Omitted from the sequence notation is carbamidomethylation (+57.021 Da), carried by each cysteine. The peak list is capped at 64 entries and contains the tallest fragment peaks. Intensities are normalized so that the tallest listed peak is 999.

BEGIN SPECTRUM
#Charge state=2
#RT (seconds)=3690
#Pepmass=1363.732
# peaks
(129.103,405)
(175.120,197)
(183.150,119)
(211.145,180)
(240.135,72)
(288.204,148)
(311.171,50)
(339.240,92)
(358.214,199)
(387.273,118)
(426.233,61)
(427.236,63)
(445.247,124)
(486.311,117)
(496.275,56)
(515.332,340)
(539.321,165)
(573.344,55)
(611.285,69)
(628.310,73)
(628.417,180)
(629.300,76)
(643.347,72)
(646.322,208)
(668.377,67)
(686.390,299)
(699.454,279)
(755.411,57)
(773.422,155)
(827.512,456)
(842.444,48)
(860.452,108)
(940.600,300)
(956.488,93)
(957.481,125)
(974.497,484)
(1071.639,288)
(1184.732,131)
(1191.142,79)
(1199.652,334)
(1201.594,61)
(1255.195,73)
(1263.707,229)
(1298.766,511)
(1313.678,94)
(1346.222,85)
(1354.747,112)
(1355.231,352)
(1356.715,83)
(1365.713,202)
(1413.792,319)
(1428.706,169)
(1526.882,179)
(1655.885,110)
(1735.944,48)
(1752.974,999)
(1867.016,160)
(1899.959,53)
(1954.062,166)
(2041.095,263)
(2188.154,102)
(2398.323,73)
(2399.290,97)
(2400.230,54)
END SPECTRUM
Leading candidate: AEKPLFSSNPELDNLMIQAIQVLR, probability 99%
Molecular formula: C121H200N32O37S
Calculated mass: 2725.4473 Da
Intensity explained: 82%
Bond coverage: 21 of 23
Residues the ladder does not order: A1-E2, P10-E11
Matched peaks: [(1752.974, "y15"), (1298.766, "y11"), (974.497, "b9"), (827.512, "y7"), (1355.231, "prec-NH3++"), (515.332, "y4"), (1199.652, "y21++"), (1413.792, "y12"), (940.600, "y8"), (686.390, "b6"), (1071.639, "y9"), (699.454, "y6"), (2041.095, "y18"), (1263.707, "y22++"), (646.322, "internal PLFSSN"), (358.214, "internal PLF"), (175.120, "y1"), (211.145, "internal PL"), (628.417, "y5"), (1526.882, "y13"), (1428.706, "b13"), (1954.062, "y17"), (539.321, "b5"), (1867.016, "y16"), (773.422, "b7"), (288.204, "y2"), (1184.732, "y10"), (445.247, "internal PLFS"), (183.150, "internal PL-CO"), (387.273, "y3"), (486.311, "internal KPLF"), (860.452, "b8"), (2188.154, "y19"), (1313.678, "b12"), (956.488, "b9-H2O"), (339.240, "internal KPL"), (1191.142, "y21-NH3++"), (668.377, "b6-H2O"), (426.233, "b4"), (755.411, "b7-H2O"), (1899.959, "b17"), (311.171, "b3-H2O"), (1735.944, "y15-NH3"), (842.444, "b8-H2O")]

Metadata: Organism: Homo sapiens. Enzyme: trypsin. Fragment ions were generated by HCD.